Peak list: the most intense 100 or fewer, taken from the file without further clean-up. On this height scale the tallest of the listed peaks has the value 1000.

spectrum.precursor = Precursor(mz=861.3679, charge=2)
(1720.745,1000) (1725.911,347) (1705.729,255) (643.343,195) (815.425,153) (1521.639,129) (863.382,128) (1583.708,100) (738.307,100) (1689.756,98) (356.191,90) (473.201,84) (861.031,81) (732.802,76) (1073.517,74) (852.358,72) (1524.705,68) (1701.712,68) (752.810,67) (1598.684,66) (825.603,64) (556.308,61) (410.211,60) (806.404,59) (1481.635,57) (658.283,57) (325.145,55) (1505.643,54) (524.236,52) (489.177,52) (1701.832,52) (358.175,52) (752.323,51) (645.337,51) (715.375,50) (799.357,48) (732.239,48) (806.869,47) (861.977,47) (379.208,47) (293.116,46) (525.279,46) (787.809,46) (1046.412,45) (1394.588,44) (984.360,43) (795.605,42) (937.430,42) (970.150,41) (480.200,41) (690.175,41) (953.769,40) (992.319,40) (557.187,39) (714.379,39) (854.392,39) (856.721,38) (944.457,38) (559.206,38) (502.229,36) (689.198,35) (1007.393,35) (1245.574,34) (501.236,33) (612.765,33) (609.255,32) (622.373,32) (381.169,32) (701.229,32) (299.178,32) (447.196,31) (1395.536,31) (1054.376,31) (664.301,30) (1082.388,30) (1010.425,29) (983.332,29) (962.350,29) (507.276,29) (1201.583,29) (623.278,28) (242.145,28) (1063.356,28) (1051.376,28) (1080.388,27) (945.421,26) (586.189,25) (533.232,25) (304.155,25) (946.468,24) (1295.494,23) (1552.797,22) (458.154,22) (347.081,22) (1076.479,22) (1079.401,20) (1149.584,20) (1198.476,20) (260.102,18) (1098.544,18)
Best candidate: AEQC(+57.02)C(+57.02)EETASSISLH
Confidence: 0.90
Modified residues: carbamidomethylation on C4 and carbamidomethylation on C5 | Molecular formula: C67H108N20O29S2 | Calculated monoisotopic mass: 1720.7033 Da | Explained intensity: 16% | Bonds covered: 9 of 14 | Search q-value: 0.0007 | Taxon: Homo sapiens
Annotated peaks: 356.191 y3; 489.177 b4; 556.308 y5; 643.343 y6; 714.379 y7; 752.323 y13-H2O²⁺; 752.810 y13-NH3²⁺; 815.425 y8; 852.358 p-H2O²⁺; 944.457 y9; 1073.517 y10; 1521.639 y13

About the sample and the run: Sample: Homo sapiens. The study examines how metabolic syndrome relates to restenosis after stenting in peripheral arterial disease, profiling the proteome and lysine 2-hydroxyisobutyrylation (Khib) in human femoral artery tissue. Whole-proteome and Khib-modified peptide analyses were performed on restenotic vessels from patients with and without metabolic syndrome. Peptides were generated by digestion with trypsin. Instrument for these spectra: timsTOF Pro. The software merged each recognised isotope cluster into one peak at charge 1.